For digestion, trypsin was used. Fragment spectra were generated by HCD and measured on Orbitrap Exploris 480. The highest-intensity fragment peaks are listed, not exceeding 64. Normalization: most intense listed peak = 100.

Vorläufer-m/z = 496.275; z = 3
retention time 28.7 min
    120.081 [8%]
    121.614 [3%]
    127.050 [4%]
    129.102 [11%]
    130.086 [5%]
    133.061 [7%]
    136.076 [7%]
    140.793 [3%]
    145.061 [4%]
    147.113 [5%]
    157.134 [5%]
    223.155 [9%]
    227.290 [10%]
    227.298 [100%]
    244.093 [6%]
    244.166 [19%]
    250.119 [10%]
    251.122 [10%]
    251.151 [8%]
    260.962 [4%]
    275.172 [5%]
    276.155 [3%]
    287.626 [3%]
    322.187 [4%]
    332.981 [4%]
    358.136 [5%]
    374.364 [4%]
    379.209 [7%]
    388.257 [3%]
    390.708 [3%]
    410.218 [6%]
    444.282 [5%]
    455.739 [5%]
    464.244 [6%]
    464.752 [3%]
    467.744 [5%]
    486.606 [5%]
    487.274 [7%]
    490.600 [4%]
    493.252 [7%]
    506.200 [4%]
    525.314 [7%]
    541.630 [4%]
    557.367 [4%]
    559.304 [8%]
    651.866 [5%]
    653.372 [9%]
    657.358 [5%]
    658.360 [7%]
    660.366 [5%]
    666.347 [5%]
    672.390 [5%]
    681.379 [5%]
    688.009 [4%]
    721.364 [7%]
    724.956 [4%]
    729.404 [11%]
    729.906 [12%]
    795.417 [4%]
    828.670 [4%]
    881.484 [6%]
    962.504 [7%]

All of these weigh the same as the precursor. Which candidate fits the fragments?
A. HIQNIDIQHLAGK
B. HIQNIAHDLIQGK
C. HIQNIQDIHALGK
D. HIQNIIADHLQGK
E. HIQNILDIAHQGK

Option A.

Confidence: 99%
Ion assignments:
147.11: y1
275.17: y3
388.26: y4
525.31: y5
653.37: y6
881.48: y8
251.15: b2
379.21: b3
493.25: b4
721.36: b6
962.50: b8
129.10: y1-H2O
130.09: y1-NH3
223.16: a2
490.60: precursor-NH3+++